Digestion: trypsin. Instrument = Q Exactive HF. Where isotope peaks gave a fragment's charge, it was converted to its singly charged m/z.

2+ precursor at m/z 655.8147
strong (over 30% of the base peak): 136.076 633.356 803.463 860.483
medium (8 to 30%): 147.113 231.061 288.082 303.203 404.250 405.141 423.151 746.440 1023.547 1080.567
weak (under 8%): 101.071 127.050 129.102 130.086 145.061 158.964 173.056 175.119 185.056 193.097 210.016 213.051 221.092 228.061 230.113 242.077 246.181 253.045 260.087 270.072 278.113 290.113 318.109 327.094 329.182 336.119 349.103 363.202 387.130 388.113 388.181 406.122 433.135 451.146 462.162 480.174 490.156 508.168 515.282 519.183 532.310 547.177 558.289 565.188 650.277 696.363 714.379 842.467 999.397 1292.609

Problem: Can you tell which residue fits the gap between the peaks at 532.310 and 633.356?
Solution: Peak-to-peak difference 101.046; matches threonine (T), residue mass 101.048.

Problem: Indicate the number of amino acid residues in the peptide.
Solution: Number of residues: 13.

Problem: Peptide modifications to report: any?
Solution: Yes, deamidation on N2.

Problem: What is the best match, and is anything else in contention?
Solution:
1) DN(+0.98)GYGGITQTGVK (confidence 98%)

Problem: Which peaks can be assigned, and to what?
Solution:
147.113: y1
246.181: y2
303.203: y3
404.250: y4
532.310: y5
633.356: y6
746.440: y7
803.463: y8
860.483: y9
1023.547: y10
1080.567: y11
231.061: b2
288.082: b3
451.146: b4
508.168: b5
565.188: b6
129.102: y1-H2O
130.086: y1-NH3
515.282: y5-NH3
842.467: y9-H2O
213.051: b2-H2O
270.072: b3-H2O
433.135: b4-H2O
490.156: b5-H2O
547.177: b6-H2O
260.087: a3
423.151: a4
480.174: a5
145.061: internal N(+0.98)G-CO
173.056: internal N(+0.98)G
193.097: internal GY-CO
221.092: internal GY
230.113: internal TQ
278.113: internal GYG
329.182: internal GGIT
336.119: internal N(+0.98)GY
388.181: internal TQTG
101.071: Imm-Q
136.076: Imm-Y

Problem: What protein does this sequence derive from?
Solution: Beta propeller domain containing protein (NVIE_002220, A0A060HML7), residues 590 to 602.

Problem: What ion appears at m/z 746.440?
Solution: Assignment for m/z 746.440: y7, i.e. the last 7 residues (ITQTGVK), charge 1+.

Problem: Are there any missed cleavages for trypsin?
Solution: There are none.